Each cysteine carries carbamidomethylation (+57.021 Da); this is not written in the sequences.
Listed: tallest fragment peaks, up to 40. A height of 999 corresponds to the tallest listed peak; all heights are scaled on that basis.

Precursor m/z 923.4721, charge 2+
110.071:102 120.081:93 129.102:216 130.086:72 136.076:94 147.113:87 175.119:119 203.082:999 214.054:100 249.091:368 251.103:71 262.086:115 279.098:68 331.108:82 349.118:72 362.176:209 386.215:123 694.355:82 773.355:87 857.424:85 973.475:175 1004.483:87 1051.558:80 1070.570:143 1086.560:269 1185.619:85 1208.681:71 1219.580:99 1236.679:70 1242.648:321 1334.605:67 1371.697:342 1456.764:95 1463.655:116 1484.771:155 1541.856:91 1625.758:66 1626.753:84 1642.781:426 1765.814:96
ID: TM[+15.9949]IIEGVLSIQSGDNPR [confident]
Monoisotopic mass: 1844.9302 Da
Precursor error: -0.3 ppm
Explained intensity: 36%
Backbone bonds with an ion: 10 of 16
Precursor neutral mass: 1844.930 Da
Order not fixed by the main ion series: T1-M2, S9-I10, Q11-D14, N15-P16
Identified fragments: 175.119 y1, 249.091 b2, 362.176 b3, 386.215 y3, 773.355 y7, 973.475 y9, 1086.560 y10, 1185.619 y11, 1242.648 y12, 1371.697 y13, 1484.771 y14

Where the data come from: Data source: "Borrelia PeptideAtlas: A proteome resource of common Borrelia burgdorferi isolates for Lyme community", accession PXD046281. Taxon: Borreliella burgdorferi.